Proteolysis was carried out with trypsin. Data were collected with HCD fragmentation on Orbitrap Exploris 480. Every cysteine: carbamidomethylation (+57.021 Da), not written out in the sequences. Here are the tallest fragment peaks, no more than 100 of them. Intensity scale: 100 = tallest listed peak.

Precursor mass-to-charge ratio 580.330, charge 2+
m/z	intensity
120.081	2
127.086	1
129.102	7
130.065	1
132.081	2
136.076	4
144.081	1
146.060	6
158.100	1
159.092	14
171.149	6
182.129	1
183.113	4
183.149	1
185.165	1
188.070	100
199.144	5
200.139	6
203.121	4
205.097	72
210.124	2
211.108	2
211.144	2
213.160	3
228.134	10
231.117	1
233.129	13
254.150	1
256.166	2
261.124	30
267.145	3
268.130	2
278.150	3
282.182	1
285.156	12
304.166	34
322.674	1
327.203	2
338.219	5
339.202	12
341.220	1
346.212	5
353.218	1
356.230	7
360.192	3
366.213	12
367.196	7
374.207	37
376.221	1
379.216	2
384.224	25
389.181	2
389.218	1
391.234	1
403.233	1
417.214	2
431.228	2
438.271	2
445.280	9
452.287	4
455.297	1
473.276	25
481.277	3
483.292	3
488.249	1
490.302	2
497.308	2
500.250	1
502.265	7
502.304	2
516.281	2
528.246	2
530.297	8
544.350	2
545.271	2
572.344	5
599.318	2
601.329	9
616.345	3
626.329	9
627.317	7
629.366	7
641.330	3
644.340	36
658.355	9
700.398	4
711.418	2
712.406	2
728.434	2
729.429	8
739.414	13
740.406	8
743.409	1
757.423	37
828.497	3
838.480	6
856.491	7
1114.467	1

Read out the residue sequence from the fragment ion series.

The precursor is at m/z 580.330, its charge is 2+, and its neutral mass is 1158.645 Da.

The y-ion series, read from the C-terminus, with a start of 19.018 (water plus a proton):
y1 205.097: +186.079 = W
y2 304.166: +99.069 = V
y3 403.233: +99.067 = V
Remaining mass between the last y ion and MH+: 756.42 = an unresolved gap

b ions, from the N-terminus, starting at a proton (1.007):
b2 228.134: +227.127 = possibly A + R, or L/I + N, or Q + V
b3 285.156: +57.022 = G
b4 384.224: +99.068 = V
b5 481.277: +97.053 = P
b6 644.340: +163.063 = Y
b7 757.423: +113.083 = L/I
b8 856.491: +99.068 = V
Taking water and the last b ion from MH+ leaves 285.15 = possibly E + R, or V + W

From these steps alone: [227.127 Da]GVPYLVVW. L is written for L/I.

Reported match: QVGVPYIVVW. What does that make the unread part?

227.127: QV, 227.127 by calculation
The peptide's calculated mass is 1158.644 Da.

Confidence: 99%
What each peak is:
205.097 y1 +W
304.166 y2 +V
403.233 y3 +V
228.134 b2 +QV
285.156 b3 +G
384.224 b4 +V
481.277 b5 +P
644.340 b6 +Y
757.423 b7 +I
856.491 b8 +V
210.124 b2-18
211.108 b2-17
267.145 b3-18
268.130 b3-17
366.213 b4-18
367.196 b4-17
626.329 b6-18
627.317 b6-17
739.414 b7-18
838.480 b8-18
200.139 a2
356.230 a4
616.345 a6
729.429 a7
828.497 a8
171.149 internal-VV-28
185.165 internal-IV-28
199.144 internal-VV
213.160 internal-IV
233.129 internal-PY-28
254.150 internal-GVP
256.166 internal-VGV
261.124 internal-PY
353.218 internal-VGVP
360.192 internal-VPY
374.207 internal-PYI
376.221 internal-YIV
417.214 internal-GVPY
473.276 internal-VPYI
572.344 internal-PYIVV
136.076 imm. Y
159.092 imm. W